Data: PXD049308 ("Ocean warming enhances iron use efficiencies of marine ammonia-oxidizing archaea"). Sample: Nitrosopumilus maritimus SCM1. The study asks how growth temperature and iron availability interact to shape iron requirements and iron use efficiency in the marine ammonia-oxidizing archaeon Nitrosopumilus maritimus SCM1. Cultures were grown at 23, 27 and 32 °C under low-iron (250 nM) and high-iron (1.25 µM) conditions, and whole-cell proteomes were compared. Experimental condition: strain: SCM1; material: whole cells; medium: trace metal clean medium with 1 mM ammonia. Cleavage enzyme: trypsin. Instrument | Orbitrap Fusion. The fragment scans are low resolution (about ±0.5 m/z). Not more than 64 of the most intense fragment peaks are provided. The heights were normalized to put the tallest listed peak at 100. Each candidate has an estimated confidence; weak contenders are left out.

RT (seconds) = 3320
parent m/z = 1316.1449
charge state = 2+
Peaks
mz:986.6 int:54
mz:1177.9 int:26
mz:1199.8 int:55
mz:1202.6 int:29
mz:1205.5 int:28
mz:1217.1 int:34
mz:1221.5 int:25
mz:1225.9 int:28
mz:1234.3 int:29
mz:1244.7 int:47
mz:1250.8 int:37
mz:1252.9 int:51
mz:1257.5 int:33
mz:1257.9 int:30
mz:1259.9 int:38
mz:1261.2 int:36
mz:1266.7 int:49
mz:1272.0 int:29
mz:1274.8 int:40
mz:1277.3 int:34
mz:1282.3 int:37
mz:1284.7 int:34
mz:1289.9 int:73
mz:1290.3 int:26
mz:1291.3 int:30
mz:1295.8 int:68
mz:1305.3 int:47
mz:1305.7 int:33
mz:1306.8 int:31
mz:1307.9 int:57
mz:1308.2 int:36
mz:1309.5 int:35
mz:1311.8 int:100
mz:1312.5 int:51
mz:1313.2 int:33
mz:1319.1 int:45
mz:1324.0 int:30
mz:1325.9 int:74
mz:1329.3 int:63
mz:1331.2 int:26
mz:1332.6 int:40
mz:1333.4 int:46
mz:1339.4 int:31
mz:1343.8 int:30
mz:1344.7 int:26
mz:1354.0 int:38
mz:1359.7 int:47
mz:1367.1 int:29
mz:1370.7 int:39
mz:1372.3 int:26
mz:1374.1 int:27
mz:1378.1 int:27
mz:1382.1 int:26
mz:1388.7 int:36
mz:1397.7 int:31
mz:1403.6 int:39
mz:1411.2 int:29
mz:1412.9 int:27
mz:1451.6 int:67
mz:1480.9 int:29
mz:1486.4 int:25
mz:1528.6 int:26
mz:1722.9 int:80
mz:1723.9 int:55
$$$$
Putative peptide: YADDSMIIPVTNPLDPMAYITYK
Chance of being right: 0.60
Observed mass: 2630.275 Da
Peak annotations:
ion	m/z
y8	986.6
y11 +PLD	1311.8
y15	1722.9
y22-18(2+)	1225.9
y15 13C	1723.9